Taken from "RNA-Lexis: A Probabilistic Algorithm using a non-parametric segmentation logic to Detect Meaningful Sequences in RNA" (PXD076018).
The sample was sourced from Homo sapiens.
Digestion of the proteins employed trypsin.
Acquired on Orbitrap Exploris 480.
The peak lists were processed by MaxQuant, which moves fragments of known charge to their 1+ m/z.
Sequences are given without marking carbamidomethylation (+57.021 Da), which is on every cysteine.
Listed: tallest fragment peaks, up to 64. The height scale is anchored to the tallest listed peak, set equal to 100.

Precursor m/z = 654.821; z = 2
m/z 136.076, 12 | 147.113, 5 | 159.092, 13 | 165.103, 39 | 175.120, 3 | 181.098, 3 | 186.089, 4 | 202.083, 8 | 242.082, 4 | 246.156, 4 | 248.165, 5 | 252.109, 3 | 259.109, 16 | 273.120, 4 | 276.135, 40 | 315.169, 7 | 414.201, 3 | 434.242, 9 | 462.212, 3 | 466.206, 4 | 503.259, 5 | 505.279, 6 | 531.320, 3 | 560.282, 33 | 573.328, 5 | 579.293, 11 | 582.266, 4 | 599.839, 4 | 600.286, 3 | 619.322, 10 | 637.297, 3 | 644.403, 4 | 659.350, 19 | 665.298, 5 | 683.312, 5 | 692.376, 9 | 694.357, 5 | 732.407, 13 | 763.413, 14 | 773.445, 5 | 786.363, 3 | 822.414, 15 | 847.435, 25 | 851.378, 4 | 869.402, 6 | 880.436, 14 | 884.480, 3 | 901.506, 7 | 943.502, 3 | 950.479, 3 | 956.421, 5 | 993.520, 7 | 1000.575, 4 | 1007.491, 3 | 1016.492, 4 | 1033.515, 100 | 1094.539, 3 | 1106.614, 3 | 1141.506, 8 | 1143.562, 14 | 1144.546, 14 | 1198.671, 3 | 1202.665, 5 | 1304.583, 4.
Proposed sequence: FQWDLNAWTK
Assignment confidence: confident, 99%
Mods: none | Elemental formula: C63H85N15O16 | Monoisotopic mass: 1307.6299 Da | Intensity explained: 46% | Organism: Homo sapiens | Measured neutral mass: 1307.627 Da | Order not fixed by the main ion series: F1-Q2, W8-T9
Fragment assignments: 147.11 (y1) | 159.09 (W immonium) | 186.09 (internal NA) | 259.11 (b2-NH3) | 276.14 (b2) | 414.20 (internal DLNA) | 434.24 (y3) | 462.21 (b3) | 505.28 (y4) | 619.32 (y5) | 732.41 (y6) | 786.36 (b6-H2O) | 847.44 (y7) | 1016.49 (y8-NH3) | 1033.52 (y8) | 1143.56 (y9-H2O) | 1144.55 (y9-NH3)